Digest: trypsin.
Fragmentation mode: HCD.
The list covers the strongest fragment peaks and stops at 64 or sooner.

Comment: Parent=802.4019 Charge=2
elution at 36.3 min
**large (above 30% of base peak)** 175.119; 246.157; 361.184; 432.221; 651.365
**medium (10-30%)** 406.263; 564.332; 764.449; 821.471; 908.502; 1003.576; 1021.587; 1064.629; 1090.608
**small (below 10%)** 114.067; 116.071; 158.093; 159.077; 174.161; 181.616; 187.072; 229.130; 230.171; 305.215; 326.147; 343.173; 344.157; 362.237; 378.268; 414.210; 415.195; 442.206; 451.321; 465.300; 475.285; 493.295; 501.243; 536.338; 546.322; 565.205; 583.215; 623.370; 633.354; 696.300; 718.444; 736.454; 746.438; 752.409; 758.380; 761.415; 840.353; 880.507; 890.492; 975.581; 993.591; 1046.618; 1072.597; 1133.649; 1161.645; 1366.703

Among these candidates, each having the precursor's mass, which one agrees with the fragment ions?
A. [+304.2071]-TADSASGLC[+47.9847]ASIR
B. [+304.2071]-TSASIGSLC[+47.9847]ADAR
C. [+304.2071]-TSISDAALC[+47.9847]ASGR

Option B, [+304.2071]-TSASIGSLC[+47.9847]ADAR. Matching b and y ions: 2 for A, 15 for B and 3 for C.

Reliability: 90%
Fragment assignments: y2 at 246.157, y3 at 361.184, y4 at 432.221, y1 at 175.119, b4 at 651.365, b7 at 908.502, b8 at 1021.587, b5 at 764.449, b3 at 564.332, b8-H2O at 1003.576, b1 at 406.263, b6 at 821.471, b2 at 493.295, b7-H2O at 890.492, b5-H2O at 746.438, a5 at 736.454, b4-H2O at 633.354, y5 at 583.215, a8 at 993.591, a7 at 880.507, y3-H2O at 343.173, a3 at 536.338, a4 at 623.370, y2-NH3 at 229.130, y1-NH3 at 158.093, whole tag at 305.215, y4-H2O at 414.210, y3-NH3 at 344.157, b3-H2O at 546.322, b2-H2O at 475.285, y8 at 840.353, a1 at 378.268, int. AD at 187.072, y5-H2O at 565.205, int. SA at 159.077, a2 at 465.300, y6 at 696.300, y4-NH3 at 415.195